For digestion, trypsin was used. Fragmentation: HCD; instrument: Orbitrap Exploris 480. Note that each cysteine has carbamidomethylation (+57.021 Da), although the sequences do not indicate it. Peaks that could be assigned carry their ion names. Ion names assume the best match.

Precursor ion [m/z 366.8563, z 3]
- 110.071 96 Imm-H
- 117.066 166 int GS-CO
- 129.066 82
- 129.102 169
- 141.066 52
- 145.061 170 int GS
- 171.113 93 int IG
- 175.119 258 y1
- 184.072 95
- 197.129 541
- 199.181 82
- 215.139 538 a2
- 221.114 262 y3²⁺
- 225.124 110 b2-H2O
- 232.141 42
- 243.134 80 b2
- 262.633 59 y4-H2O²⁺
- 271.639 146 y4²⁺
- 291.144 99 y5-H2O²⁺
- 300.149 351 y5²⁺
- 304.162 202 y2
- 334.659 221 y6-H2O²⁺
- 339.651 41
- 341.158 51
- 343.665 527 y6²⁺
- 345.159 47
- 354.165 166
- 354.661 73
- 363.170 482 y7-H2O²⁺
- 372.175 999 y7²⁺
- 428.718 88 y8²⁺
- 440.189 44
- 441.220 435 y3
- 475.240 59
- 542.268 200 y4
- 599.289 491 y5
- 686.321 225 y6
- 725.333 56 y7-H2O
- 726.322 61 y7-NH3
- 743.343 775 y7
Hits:
1) ELIGSGTHER (confidence 0.99)
Chemical formula: C45H75N15O17
Precursor error: +0.5 ppm
Share of listed intensity explained: 82%
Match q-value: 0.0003